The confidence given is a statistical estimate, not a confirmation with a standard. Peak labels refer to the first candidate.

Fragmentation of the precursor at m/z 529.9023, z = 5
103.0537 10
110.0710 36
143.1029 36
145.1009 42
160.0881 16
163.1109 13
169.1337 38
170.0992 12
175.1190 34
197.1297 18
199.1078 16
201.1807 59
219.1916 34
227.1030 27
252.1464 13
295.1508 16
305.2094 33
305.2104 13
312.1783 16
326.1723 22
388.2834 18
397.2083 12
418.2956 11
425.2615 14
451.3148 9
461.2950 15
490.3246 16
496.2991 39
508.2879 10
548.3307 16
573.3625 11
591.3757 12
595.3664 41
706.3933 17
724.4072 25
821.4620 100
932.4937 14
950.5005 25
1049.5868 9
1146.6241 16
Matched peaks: y7 (821.4620), y5 (595.3664), y4 (496.2991), int(PV-CO) (169.1337), imm H (110.0710), y1 (175.1190), int(EP) (227.1030), y6 (724.4072), y8 (950.5005), int(PVE) (326.1723), int(PV) (197.1297), y6-H2O (706.3933), int(TP) (199.1078), y2 (312.1783), y2-NH3 (295.1508), int(K[+304.2054]D) (548.3307), y10 (1146.6241), y3 (425.2615), y8-H2O (932.4937), cleaved tag (305.2104), int(TGK[+304.2054]) (591.3757), int(PEVA) (397.2083), int(TGK[+304.2054]-H2O) (573.3625)
Proposed sequence: [+42.0106]-AFK[+304.2054]DTGK[+304.2054]TPVEPEVAIHR, 0.99
Modifications: acetylation on the N-terminus, an iTRAQ 8-plex tag on K3 and an iTRAQ 8-plex tag on K7; Calculated monoisotopic mass: 2644.4798 Da; Backbone bonds with an ion: 9 of 17; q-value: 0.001; Organism: Mus musculus

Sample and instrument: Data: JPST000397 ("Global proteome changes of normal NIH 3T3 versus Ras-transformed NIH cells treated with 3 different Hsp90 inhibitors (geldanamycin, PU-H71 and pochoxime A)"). The sample was sourced from Mus musculus. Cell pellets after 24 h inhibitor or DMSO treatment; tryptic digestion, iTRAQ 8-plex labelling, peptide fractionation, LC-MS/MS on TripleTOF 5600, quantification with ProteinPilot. Sample details: material: cultured fibroblast cells; time: 24 h treatment; medium: DMEM with 10% fetal bovine serum; mixed in run: normal NIH-3T3 and Ras-transformed NIH-3T3 cells treated with vehicle (DMSO), geldanamycin, PU-H71 or pochoxime A. Proteins were cut into peptides with trypsin. The instrument was TripleTOF 5600.